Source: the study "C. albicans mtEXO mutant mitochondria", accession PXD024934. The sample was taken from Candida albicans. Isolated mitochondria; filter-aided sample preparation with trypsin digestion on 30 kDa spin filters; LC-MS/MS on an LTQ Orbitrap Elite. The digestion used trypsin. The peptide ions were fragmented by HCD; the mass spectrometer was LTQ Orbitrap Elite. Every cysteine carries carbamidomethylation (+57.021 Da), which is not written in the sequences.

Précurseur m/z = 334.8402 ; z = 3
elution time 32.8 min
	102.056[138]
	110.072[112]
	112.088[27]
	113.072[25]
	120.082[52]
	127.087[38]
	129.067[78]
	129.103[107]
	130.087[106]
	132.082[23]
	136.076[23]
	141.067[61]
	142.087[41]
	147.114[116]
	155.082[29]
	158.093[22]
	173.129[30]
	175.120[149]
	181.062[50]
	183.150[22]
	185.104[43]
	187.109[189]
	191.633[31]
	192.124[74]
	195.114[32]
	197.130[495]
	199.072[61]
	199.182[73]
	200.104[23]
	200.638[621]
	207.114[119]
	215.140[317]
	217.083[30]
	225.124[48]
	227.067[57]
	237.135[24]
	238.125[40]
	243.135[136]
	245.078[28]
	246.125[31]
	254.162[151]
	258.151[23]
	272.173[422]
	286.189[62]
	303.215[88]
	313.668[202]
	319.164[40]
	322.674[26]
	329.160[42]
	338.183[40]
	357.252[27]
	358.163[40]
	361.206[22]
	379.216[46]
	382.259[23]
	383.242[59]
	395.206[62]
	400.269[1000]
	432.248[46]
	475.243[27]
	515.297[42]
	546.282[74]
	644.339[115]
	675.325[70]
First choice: DVIEAHYR, probability 0.90
Calculated mass: 1001.4930 Da; Error: +5.7 ppm; Bonds covered: 5 of 7; From protein: Glutamine synthetase (GLN1, A0A1D8PSY1); Protein positions: 171-178; Species: Candida albicans; Neutral mass: 1001.499 Da; Order not shown by the fragments: D1-I3
Fragment ions:
- y1, 175.120
- y2, 338.183
- y3, 475.243
- y3 2+, 238.125
- y4, 546.282
- y5, 675.325
- y1-NH3, 158.093
- a2, 187.109
- precursor-NH3 3+, 329.160
- E immonium, 102.056
- H immonium, 110.072
- R-NH3 immonium, 112.088
- Y immonium, 136.076